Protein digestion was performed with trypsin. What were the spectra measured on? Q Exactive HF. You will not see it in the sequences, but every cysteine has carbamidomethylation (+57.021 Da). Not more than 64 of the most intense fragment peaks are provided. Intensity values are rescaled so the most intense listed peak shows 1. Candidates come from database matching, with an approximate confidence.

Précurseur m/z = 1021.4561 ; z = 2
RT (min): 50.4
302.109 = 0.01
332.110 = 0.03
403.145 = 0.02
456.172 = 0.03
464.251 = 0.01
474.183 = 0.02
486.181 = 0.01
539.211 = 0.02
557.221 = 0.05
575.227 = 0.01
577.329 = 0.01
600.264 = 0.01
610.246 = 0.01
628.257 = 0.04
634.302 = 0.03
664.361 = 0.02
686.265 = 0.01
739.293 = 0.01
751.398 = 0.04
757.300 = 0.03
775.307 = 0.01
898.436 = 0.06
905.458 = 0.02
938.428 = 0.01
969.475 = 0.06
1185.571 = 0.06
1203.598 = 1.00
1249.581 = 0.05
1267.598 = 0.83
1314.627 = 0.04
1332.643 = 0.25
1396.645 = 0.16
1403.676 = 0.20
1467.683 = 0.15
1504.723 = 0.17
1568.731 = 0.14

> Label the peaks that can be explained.
y4 (464.251), y5 +L (577.329), y6 +S (664.361), y7 +S (751.398), y8 +M(+15.99) (898.436), y9 +A (969.475), y12 +PSN (1267.598), y12++ (634.302), y13 +E (1396.645), y14 +A (1467.683), y15 +T (1568.731), b3 +TDD (332.110), b4 +A (403.145), b5 +A (474.183), b6 +T (575.227), b8 +AE (775.307), y12-CH4SO (1203.598), y12-H2O (1249.581), y13-CH4SO (1332.643), y14-CH4SO (1403.676), y15-CH4SO (1504.723), b5-H2O (456.172), b6-H2O (557.221), b7-H2O (628.257), b8-H2O (757.300)

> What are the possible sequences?
TDDAATAEPSNAM(+15.99)SSLTSTR (0.99)